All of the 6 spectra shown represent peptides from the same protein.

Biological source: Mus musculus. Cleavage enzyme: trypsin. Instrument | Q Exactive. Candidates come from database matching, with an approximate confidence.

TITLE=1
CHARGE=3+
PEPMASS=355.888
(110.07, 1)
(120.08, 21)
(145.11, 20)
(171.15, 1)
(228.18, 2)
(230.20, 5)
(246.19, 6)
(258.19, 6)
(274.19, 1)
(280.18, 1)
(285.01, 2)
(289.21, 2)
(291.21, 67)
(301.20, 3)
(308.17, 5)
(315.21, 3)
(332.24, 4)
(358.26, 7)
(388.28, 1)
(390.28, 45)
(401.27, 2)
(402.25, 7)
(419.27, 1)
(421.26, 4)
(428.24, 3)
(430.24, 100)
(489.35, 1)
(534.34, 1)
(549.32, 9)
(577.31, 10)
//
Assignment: (itraq4)-IGDFVVK(itraq4) [99%]
Fragment assignments:
291.21 y1 +K(itraq4)
390.28 y2 +V
489.35 y3 +V
258.19 b1 +(itraq4)-I
315.21 b2 +G
430.24 b3 +D
577.31 b4 +F
274.19 y1-NH3
230.20 a1
402.25 a3
549.32 a4
120.08 immonium F
145.11 intact tag

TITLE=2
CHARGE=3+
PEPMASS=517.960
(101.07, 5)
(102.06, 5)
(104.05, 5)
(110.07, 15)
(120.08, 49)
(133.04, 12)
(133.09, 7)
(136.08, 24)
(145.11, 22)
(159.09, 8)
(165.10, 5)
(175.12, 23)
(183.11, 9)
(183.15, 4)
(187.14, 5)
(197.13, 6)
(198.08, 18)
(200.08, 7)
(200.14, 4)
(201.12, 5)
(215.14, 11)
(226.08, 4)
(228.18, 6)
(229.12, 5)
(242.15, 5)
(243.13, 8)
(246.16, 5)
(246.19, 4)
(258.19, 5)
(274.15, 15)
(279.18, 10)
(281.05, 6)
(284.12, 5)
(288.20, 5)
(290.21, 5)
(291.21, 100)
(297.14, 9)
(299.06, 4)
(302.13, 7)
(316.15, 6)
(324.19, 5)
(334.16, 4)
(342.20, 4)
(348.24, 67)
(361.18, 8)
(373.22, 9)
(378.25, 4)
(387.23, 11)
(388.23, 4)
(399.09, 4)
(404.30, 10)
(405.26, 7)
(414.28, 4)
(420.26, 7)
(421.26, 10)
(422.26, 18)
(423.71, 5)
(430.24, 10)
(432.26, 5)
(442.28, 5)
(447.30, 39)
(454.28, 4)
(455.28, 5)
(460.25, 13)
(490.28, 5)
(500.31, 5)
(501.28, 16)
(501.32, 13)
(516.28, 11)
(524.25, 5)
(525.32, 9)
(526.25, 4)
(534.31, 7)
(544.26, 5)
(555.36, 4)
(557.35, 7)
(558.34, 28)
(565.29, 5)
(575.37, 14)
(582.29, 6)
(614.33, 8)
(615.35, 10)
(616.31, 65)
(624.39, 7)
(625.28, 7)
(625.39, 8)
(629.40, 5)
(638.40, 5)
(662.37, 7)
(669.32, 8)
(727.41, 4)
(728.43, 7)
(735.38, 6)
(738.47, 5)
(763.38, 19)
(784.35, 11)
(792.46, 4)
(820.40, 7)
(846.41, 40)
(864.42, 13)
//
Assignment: (itraq4)-EVGADFTIQVGK(itraq4) [99%]
Fragment assignments:
291.21 y1 +K(itraq4)
348.24 y2 +G
447.30 y3 +V
575.37 y4 +Q
274.15 b1 +(itraq4)-E
373.22 b2 +V
430.24 b3 +G
501.28 b4 +A
616.31 b5 +D
763.38 b6 +F
864.42 b7 +T
557.35 y4-H2O
558.34 y4-NH3
846.41 b7-H2O
246.16 a1
735.38 a6
187.14 internal-TI-CO
197.13 internal-TI-H2O
215.14 internal-TI
242.15 internal-IQ
101.07 immonium Q
102.06 immonium E
120.08 immonium F
145.11 intact tag

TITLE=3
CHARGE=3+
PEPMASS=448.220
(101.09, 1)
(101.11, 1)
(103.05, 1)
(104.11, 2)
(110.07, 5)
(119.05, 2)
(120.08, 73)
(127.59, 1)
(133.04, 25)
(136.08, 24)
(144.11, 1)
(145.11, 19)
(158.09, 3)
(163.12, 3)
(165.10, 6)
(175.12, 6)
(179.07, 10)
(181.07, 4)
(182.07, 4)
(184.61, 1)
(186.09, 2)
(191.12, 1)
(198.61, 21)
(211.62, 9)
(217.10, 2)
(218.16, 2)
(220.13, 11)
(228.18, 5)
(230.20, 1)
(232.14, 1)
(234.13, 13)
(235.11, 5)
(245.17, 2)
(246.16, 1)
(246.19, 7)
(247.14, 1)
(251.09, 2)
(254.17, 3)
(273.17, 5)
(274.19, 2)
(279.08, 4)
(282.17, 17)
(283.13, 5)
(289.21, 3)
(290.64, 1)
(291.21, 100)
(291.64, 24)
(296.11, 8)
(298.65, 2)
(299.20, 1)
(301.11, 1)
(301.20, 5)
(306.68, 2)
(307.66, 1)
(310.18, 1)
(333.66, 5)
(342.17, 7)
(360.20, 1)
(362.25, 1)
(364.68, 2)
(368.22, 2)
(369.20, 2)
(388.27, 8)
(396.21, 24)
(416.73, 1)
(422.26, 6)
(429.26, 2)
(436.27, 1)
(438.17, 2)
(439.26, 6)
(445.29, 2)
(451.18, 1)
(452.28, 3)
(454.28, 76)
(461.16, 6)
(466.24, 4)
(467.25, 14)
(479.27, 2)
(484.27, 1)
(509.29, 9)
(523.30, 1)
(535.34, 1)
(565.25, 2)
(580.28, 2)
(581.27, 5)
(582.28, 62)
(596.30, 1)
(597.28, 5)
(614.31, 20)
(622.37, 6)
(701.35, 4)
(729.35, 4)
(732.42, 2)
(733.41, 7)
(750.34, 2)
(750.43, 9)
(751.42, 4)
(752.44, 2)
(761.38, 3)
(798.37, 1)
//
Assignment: (itraq4)-HNADFC(cam)YK(itraq4) [99%]
Fragment assignments:
291.21 y1 +K(itraq4)
454.28 y2 +Y
614.31 y3 +C(cam)
307.66 y3^2
761.38 y4 +F
282.17 b1 +(itraq4)-H
396.21 b2 +N
198.61 b2^2
467.25 b3 +A
234.13 b3^2
582.28 b4 +D
291.64 b4^2
729.35 b5 +F
274.19 y1-NH3
436.27 y2-H2O
596.30 y3-H2O
597.28 y3-NH3
565.25 b4-NH3
283.13 b4-NH3^2
254.17 a1
368.22 a2
439.26 a3
701.35 a5
158.09 internal-NA-CO
186.09 internal-NA
301.11 internal-NAD
110.07 immonium H
120.08 immonium F
133.04 immonium C(cam)
136.08 immonium Y
145.11 intact tag

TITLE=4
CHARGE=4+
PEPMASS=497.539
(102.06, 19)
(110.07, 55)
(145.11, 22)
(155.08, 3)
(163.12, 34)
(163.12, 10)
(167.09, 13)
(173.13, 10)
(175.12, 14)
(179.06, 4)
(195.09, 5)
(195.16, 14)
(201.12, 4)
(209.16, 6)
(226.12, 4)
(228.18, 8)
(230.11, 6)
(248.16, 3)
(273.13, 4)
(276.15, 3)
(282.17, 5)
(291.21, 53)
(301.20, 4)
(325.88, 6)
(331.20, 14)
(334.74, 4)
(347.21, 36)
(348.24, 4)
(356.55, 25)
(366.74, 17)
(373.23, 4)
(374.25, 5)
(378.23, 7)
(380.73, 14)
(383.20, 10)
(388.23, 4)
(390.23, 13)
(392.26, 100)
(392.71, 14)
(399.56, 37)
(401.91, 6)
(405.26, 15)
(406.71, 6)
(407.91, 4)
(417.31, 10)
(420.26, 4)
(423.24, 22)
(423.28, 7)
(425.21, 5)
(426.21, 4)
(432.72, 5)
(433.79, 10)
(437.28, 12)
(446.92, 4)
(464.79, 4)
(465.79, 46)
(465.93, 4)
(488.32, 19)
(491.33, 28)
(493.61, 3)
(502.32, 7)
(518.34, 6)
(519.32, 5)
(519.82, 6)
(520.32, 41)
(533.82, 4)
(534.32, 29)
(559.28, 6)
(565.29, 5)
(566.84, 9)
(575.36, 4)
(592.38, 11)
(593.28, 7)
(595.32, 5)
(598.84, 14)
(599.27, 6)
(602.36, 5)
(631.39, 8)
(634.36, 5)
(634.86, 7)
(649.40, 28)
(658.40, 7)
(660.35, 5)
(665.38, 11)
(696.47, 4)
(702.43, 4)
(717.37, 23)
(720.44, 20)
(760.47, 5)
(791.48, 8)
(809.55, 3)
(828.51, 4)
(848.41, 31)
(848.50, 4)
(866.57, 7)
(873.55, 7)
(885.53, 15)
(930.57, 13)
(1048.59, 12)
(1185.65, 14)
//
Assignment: (itraq4)-K(itraq4)PM(ox)VLGHEAAGTVTK(itraq4) [99%]
Fragment assignments:
291.21 y1 +K(itraq4)
392.26 y2 +T
491.33 y3 +V
592.38 y4 +T
649.40 y5 +G
720.44 y6 +A
791.48 y7 +A
417.31 b1 +(itraq4)-K(itraq4)
209.16 b1^2
331.20 b3^2 +PM(ox)
760.47 b4 +V
380.73 b4^2
873.55 b5 +L
437.28 b5^2
930.57 b6 +G
465.79 b6^2
534.32 b7^2 +H
356.55 b7^3
598.84 b8^2 +E
399.56 b8^3
634.36 b9^2 +A
423.24 b9^3
446.92 b10^3 +A
465.93 b11^3 +G
374.25 y2-H2O
631.39 y5-H2O
702.43 y6-H2O
696.47 b4-CH4SO
809.55 b5-CH4SO
866.57 b6-CH4SO
167.09 internal-GH-CO
173.13 internal-TV-CO
195.09 internal-GH
201.12 internal-TV
230.11 internal-AGT
102.06 immonium E
110.07 immonium H
145.11 intact tag
634.86 b9^2 isotope

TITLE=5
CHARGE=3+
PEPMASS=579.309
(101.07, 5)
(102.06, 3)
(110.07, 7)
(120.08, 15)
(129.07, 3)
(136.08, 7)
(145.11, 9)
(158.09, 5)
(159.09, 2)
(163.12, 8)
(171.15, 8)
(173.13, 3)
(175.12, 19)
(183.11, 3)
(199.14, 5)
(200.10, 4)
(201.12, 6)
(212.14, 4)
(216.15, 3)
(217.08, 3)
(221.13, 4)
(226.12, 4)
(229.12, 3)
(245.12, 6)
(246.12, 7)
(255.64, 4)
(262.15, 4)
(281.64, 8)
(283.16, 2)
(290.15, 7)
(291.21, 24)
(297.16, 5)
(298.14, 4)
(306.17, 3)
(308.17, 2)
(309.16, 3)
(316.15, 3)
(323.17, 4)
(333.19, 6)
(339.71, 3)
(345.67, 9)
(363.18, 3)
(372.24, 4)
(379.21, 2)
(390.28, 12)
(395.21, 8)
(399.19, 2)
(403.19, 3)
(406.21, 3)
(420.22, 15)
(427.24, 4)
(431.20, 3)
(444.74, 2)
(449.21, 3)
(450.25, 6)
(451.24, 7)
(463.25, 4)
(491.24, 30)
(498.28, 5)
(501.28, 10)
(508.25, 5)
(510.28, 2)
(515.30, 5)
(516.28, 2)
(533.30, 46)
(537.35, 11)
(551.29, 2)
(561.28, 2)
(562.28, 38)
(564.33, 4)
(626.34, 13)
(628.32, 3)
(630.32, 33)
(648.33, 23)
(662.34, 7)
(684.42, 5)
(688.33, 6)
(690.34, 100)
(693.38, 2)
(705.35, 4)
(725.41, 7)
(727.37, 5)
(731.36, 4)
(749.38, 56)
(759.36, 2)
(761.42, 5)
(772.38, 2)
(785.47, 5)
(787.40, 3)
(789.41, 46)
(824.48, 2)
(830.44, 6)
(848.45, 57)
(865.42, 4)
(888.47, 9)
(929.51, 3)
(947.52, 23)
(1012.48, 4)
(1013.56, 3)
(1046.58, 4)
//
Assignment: (itraq4)-AM(ox)GAAQVVVTDLSASR [99%]
Fragment assignments:
175.12 y1 +R
262.15 y2 +S
333.19 y3 +A
420.22 y4 +S
533.30 y5 +L
648.33 y6 +D
749.38 y7 +T
848.45 y8 +V
947.52 y9 +V
1046.58 y10 +V
216.15 b1 +(itraq4)-A
363.18 b2 +M(ox)
491.24 b4 +GA
562.28 b5 +A
690.34 b6 +Q
789.41 b7 +V
888.47 b8 +V
158.09 y1-NH3
245.12 y2-NH3
403.19 y4-NH3
515.30 y5-H2O
516.28 y5-NH3
630.32 y6-H2O
731.36 y7-H2O
830.44 y8-H2O
929.51 y9-H2O
427.24 b4-CH4SO
498.28 b5-CH4SO
626.34 b6-CH4SO
725.41 b7-CH4SO
772.38 b7-NH3
824.48 b8-CH4SO
463.25 a4
662.34 a6
129.07 internal-GA
171.15 internal-VV-CO
173.13 internal-VT-CO
183.11 internal-VT-H2O
199.14 internal-VV
200.10 internal-AQ
201.12 internal-VT
217.08 internal-TD
229.12 internal-DL
298.14 internal-VTD-H2O
316.15 internal-VTD
101.07 immonium Q
145.11 intact tag

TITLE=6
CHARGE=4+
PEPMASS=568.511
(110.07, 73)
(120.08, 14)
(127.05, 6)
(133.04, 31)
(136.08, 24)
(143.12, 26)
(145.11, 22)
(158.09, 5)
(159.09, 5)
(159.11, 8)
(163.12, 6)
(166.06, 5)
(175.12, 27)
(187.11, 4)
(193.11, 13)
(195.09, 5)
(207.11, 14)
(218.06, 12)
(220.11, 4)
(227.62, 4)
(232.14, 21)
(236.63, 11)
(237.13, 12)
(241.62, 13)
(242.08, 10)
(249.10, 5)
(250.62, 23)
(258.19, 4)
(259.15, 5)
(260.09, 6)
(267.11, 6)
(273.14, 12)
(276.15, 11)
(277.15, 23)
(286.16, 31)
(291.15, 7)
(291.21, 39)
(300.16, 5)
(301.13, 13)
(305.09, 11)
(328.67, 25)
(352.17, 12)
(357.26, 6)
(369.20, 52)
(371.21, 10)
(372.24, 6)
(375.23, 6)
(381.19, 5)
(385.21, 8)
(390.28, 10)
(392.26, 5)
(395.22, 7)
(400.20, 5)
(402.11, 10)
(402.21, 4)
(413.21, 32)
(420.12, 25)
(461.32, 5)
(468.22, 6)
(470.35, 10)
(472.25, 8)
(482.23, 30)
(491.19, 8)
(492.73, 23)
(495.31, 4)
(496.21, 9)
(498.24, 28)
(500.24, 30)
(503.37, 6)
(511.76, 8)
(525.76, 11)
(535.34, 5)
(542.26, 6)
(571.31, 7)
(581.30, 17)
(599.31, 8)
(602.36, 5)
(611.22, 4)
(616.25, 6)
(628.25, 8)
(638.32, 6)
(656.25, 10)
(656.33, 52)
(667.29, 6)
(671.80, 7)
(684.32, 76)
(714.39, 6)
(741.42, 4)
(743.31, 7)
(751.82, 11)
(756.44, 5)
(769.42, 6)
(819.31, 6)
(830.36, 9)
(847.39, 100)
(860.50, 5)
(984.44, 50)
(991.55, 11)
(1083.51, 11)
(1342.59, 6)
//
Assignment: (itraq4)-MHSVGIC(cam)GSDVHYWEHGR [99%]
Fragment assignments:
175.12 y1 +R
232.14 y2 +G
369.20 y3 +H
498.24 y4 +E
684.32 y5 +W
847.39 y6 +Y
984.44 y7 +H
492.73 y7^2
1083.51 y8 +V
542.26 y8^2
1342.59 y11 +GSD
671.80 y11^2
751.82 y12^2 +C(cam)
276.15 b1 +(itraq4)-M
413.21 b2 +H
207.11 b2^2
500.24 b3 +S
250.62 b3^2
599.31 b4 +V
300.16 b4^2
656.33 b5 +G
328.67 b5^2
769.42 b6 +I
385.21 b6^2
158.09 y1-NH3
352.17 y3-NH3
667.29 y5-NH3
830.36 y6-NH3
743.31 y12-NH3^2
482.23 b3-H2O
241.62 b3-H2O^2
581.30 b4-H2O
291.15 b4-H2O^2
638.32 b5-H2O
472.25 a3
571.31 a4
741.42 a6
159.11 internal-SV-CO
187.11 internal-SV
195.09 internal-HG
218.06 internal-C(cam)G
237.13 internal-VH
242.08 internal-GSD-H2O
249.10 internal-EH-H2O
260.09 internal-GSD
267.11 internal-EH
273.14 internal-HY-CO
301.13 internal-HY
305.09 internal-C(cam)GS
381.19 internal-HSVG
400.20 internal-VHY
420.12 internal-C(cam)GSD
110.07 immonium H
133.04 immonium C(cam)
136.08 immonium Y
159.09 immonium W
145.11 intact tag

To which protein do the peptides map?
Sorbitol dehydrogenase (Sord, Q64442).

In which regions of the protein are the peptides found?
MHSVGICGSDVHYWEHGR (39-56), IGDFVVK (57-63), KPMVLGHEAAGTVTK (64-78), HNADFCYK (135-142), AMGAAQVVVTDLSASR (194-209), EVGADFTIQVGK (215-226).

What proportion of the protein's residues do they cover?
76 of 357 residues (21%).